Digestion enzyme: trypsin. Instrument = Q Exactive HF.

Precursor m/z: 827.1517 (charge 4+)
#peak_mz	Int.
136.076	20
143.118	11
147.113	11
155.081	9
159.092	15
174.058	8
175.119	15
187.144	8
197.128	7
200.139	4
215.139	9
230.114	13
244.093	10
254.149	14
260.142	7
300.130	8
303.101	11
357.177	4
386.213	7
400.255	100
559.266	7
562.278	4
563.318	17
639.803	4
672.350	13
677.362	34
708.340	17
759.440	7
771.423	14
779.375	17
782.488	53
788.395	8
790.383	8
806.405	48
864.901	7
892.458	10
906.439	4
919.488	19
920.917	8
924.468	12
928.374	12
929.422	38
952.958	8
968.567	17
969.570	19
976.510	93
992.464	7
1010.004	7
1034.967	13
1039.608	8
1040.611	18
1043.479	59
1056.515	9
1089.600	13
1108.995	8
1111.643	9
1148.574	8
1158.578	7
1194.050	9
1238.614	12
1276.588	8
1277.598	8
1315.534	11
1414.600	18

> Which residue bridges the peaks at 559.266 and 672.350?
For a gap of 113.084, the match is leucine or isoleucine (L/I), with residue mass 113.084.

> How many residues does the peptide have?
Peptide length = 29 residues.

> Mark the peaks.
147.113 -> y1, 400.255 -> y4, 563.318 -> y5, 677.362 -> y6, 806.405 -> y7, 919.488 -> y8, 976.510 -> y9, 1089.600 -> y10, 260.142 -> b2, 559.266 -> b5, 672.350 -> b6, 771.423 -> b7, 386.213 -> b7(2+), 1158.578 -> b10, 864.901 -> b15(2+), 929.422 -> b16(2+), 1043.479 -> b18(2+), 1108.995 -> b19(2+), 1194.050 -> b21(2+), 788.395 -> y7-18, 920.917 -> b16-17(2+), 1034.967 -> b18-17(2+), 155.081 -> internal-PG, 244.093 -> internal-NE, 254.149 -> internal-PGV, 300.130 -> internal-NNA, 357.177 -> internal-NEI, 136.076 -> imm Y

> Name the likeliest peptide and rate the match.
MKNNAIVC(+57.02)NIGHFDNEIDMLGLENYPGVK
Assignment confidence: confident

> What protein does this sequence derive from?
adenosylhomocysteinase (KK1_001071, A0A151SJG3), residues 345 to 373.

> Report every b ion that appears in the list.
b2, b5, b6, b7, b10, b15, b16, b18, b19 and b21.